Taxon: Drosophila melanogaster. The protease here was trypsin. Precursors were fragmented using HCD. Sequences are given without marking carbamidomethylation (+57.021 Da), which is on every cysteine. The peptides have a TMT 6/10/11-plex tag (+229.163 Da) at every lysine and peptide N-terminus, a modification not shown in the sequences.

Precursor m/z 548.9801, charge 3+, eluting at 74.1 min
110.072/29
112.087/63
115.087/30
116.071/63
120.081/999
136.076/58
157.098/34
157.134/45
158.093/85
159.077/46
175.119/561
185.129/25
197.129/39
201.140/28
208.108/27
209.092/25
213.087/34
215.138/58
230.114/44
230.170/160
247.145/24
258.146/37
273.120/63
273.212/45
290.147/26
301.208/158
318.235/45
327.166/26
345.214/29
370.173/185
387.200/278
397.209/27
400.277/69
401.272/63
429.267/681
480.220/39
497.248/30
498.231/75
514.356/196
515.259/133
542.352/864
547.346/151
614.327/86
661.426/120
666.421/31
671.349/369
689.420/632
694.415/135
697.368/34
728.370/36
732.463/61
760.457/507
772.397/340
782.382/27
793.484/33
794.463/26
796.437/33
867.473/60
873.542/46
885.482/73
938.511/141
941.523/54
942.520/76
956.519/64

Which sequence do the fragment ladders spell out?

The precursor appears at m/z 548.9801 with charge 3+; its neutral mass is 1643.918 Da.

y ladder as read from the C-terminus, with water plus a proton (19.018) as the base:
y1 175.119: +156.101 = R
y2 290.147: +115.028 = D
y3 387.200: +97.053 = P
y4 515.259: +128.059 = Q
y5 614.327: +99.068 = V
y6 671.349: +57.022 = G
y7 772.397: +101.048 = T
y8 885.482: +113.085 = L/I
y9 956.519: +71.037 = A
Remaining mass between the last y ion and MH+: 688.41 = an open gap

The b ions, taken from the N-terminus, build up from a proton (1.007):
b1 301.208: +300.201 = A with the terminal +229.16
b2 429.267: +128.059 = Q
b3 542.352: +113.085 = L/I
b4 689.420: +147.068 = F
b5 760.457: +71.037 = A
b6 873.542: +113.085 = L/I

Answer: the peptide is AQLFALTGVQPDR, with calculated mass 1643.920 Da. Note that the steps do not separate L from I.

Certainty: 0.99
Ion assignments: 112.087: imm. R-17 | 120.081: imm. F | 157.098: internal GV | 157.134: internal AL-28 | 158.093: y1-17 | 159.077: internal TG | 175.119: y1 | 185.129: internal AL | 197.129: internal LT-18 | 213.087: internal PD | 215.138: internal LT | 230.170: cleaved tag | 258.146: internal TGV | 273.120: y2-17 | 273.212: a1 | 290.147: y2 | 301.208: b1 | 370.173: y3-17 | 387.200: y3 | 401.272: a2 | 429.267: b2 | 497.248: y4-18 | 498.231: y4-17 | 514.356: a3 | 515.259: y4 | 542.352: b3 | 614.327: y5 | 661.426: a4 | 671.349: y6 | 689.420: b4 | 732.463: a5 | 760.457: b5 | 772.397: y7 | 867.473: y8-18 | 873.542: b6 | 885.482: y8 | 938.511: y9-18 | 956.519: y9